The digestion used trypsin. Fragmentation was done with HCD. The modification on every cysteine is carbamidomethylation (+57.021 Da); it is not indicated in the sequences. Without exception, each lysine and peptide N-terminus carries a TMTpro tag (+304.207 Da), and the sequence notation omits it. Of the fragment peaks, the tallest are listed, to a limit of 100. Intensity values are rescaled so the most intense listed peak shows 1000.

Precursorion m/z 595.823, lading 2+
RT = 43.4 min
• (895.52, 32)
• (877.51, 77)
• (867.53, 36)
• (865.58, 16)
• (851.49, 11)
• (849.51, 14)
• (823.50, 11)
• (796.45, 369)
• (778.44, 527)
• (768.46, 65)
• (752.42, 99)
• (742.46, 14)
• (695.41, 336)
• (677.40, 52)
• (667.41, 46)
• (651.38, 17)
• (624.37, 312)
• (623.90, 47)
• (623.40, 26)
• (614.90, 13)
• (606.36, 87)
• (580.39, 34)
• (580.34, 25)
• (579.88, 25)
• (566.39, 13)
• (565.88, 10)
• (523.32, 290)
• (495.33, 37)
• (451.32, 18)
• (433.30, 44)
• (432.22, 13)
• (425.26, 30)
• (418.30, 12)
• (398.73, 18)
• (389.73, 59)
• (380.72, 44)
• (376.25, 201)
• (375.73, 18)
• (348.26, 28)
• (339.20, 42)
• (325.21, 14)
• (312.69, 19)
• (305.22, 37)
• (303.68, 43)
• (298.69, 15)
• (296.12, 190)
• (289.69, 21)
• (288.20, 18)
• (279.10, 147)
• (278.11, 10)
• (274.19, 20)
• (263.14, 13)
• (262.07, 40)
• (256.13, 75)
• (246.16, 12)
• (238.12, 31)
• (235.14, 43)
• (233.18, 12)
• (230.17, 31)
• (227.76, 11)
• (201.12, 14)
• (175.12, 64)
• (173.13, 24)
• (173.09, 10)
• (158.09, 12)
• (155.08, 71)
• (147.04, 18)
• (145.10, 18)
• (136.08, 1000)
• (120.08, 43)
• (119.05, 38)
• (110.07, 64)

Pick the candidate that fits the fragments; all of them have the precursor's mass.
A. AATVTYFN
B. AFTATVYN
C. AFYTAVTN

B, which is AFTATVYN.

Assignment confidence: 0.99
Annotation: 136.08 -> Imm-Y, 778.44 -> b_5-18, 796.45 -> b_5, 695.41 -> b_4, 624.37 -> b_3, 523.32 -> b_2, 376.25 -> b_1, 296.12 -> y_2, 279.10 -> y_2-17, 606.36 -> b_3-18, 877.51 -> b_6-18, 155.08 -> int(TA-18), 768.46 -> a_5, 677.40 -> b_4-18, 667.41 -> a_4, 235.14 -> int(VY-28), 120.08 -> Imm-F, 305.22 -> cleaved tag, 495.33 -> a_2, 867.53 -> a_6, 895.52 -> b_6, 348.26 -> a_1, 173.13 -> int(TV-28), 145.10 -> int(TA-28), 201.12 -> int(TV), 263.14 -> int(VY), 173.09 -> int(TA), 278.11 -> y_2-18